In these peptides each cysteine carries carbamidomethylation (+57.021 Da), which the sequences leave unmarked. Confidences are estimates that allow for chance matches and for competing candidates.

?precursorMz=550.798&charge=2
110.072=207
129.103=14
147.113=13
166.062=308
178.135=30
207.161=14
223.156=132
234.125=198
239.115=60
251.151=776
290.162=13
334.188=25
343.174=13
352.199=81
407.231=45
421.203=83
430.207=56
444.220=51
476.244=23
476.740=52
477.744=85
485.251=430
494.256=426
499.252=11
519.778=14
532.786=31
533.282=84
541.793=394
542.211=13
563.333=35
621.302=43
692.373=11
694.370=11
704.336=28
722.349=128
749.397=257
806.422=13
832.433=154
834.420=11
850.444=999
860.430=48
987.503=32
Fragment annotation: {"y1": 147.113, "y3": 407.231, "y4": 563.333, "y5": 692.373, "y6": 749.397, "y7": 850.444, "y8": 987.503, "y8++": 494.256, "b2": 251.151, "b3": 352.199, "b6": 694.370, "b8++": 477.744, "y1-H2O": 129.103, "y7-H2O": 832.433, "y8-H2O++": 485.251, "b3-H2O": 334.188, "a2": 223.156, "precursor-H2O++": 541.793, "int HT": 239.115, "int GER": 343.174, "int TGER": 444.220, "imm(H)": 110.072}
Possible sequences:
1) IHTGERPYK (85%)
PTMs: none; Formula: C49H77N15O14; Cleavages seen: 7 of 8; Precursor neutral mass: 1099.581 Da; Order not fixed by the main ion series: P7-Y8

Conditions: This sample is of Homo sapiens origin. The proteins underwent trypsin digestion. Fragmentation method: HCD.